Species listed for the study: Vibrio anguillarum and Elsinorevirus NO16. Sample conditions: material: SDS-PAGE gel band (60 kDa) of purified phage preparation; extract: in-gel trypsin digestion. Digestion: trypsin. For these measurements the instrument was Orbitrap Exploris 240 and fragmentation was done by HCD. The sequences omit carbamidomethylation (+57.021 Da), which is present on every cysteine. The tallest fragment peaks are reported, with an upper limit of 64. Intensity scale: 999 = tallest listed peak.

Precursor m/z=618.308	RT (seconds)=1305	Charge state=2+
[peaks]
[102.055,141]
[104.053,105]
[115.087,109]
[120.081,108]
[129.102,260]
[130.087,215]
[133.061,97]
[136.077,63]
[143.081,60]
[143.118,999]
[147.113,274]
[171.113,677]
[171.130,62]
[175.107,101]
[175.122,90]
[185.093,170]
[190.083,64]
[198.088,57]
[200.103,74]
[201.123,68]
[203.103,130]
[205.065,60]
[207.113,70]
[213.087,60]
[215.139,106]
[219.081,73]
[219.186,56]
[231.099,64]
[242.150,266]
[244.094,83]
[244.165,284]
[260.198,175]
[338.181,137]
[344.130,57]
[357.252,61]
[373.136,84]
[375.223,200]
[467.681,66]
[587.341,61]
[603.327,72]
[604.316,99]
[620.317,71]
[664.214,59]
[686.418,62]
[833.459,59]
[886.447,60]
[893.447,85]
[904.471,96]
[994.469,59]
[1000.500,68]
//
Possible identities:
#1 TTEAM(ox)VTELPK (0.90)
Modifications: oxidation on M5
Formula: C52H90N12O20S
Explained intensity: 30%
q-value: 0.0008
Species: Vibrio anguillarum
Observed mass: 1234.601 Da
Order not shown by the fragments: T7-E8
Fragment annotation: 147.11 [y(1)], 244.17 [y(2)], 357.25 [y(3)], 587.34 [y(5)], 686.42 [y(6)], 833.46 [y(7)], 904.47 [y(8)], 203.10 [b(2)], 129.10 [y(1)-H2O], 130.09 [y(1)-NH3], 185.09 [b(2)-H2O], 175.11 [a(2)], 102.06 [Imm-E], 104.05 [Imm-M]